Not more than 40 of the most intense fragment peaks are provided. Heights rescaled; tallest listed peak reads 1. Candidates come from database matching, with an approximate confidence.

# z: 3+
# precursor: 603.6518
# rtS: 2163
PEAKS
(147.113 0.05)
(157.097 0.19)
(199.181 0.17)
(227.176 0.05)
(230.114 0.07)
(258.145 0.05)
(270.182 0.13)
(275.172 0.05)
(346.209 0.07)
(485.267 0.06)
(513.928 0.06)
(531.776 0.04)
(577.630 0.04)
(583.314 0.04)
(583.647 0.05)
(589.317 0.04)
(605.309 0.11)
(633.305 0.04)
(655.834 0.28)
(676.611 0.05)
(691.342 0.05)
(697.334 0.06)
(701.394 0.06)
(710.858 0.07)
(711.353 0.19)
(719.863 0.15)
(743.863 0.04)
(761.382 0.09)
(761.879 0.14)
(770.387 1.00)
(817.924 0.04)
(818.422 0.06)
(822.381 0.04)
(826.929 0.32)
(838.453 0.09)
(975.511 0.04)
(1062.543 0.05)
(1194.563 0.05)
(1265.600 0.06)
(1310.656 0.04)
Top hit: (+43.01)-LITQTFSHHNQLAQK (fairly high)
PTMs: carbamylation on the N-terminus
Calculated monoisotopic mass: 1807.9329 Da
Mass error: +0.4 ppm
Backbone bonds with an ion: 12 of 14
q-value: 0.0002
Source protein: Nuclear migration protein nudC (NUDC, Q9Y266)
Residues: 54-68
Neutral mass: 1807.934 Da
Residues whose order the peaks leave open: N10-L12
Ions assigned:
mz,ion
147.11,y1
275.17,y2
346.21,y3
701.39,y6
838.45,y7
975.51,y8
1062.54,y9
531.78,y9(2+)
605.31,y10(2+)
1310.66,y11
655.83,y11(2+)
719.86,y12(2+)
770.39,y13(2+)
513.93,y13(3+)
826.93,y14(2+)
157.10,b1
270.18,b2
258.15,y2-17
710.86,y12-18(2+)
711.35,y12-17(2+)
761.38,y13-18(2+)
761.88,y13-17(2+)
817.92,y14-18(2+)
818.42,y14-17(2+)
583.31,b5-17
230.11,TQ internal

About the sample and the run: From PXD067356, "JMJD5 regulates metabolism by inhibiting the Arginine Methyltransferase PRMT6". Organisms in this study: Homo sapiens and Mus musculus. Conditions of this sample: genotype: JMJD5 wild type. Digest: trypsin. The mass spectrometer used was Orbitrap Fusion Lumos, with HCD as the fragmentation method.